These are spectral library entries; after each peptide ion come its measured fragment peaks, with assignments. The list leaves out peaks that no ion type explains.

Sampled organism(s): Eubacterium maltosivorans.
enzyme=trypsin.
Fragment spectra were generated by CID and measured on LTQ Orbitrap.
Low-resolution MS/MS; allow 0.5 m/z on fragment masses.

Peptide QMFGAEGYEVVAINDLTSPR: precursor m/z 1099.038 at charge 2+
359.08 : 13% [y3+], 460.29 : 21% [y4+]
573.49 : 17% [y5+], 688.54 : 19% [y6+]
802.54 : 100% [y7+], 803.49 : 20% [y7+ isotope]
866.48 : 10% [b8-H2O+], 915.54 : 52% [y8+]
916.59 : 22% [y8+ isotope], 986.62 : 85% [y9+]
987.51 : 32% [y9+ isotope], 1013.38 : 8% [b9+]
1085.72 : 42% [y10+], 1090.34 : 95% [p-H2O++]
1184.54 : 33% [y11+], 1193.68 : 25% [b11-H2O+]
1194.46 : 34% [b11-NH3+], 1211.29 : 60% [b11+]
1212.42 : 23% [b11+ isotope], 1265.49 : 24% [b12-NH3+]
1266.36 : 13% [b12-NH3+ isotope], 1313.77 : 30% [y12+]
1377.79 : 9% [b13-H2O+], 1533.82 : 21% [y14+]
1534.69 : 10% [y14+ isotope], 1624.57 : 9% [b15+]
1908.90 : 8% [b18-NH3+], 1925.92 : 12% [b18+]
ID confidence: firm, 99%

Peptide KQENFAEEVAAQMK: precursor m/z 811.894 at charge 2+
548.23 : 43% [y5+], 647.54 : 27% [y6+ or b5+]
748.10 : 100% [y13++], 776.57 : 68% [y7+]
976.50 : 39% [y9+ or b8+], 1075.64 : 22% [b9+]
1129.49 : 19% [b10-NH3+], 1237.53 : 22% [y11+]
1366.56 : 43% [y12+], 1367.66 : 21% [y12+ isotope]
ID confidence: firm, 99%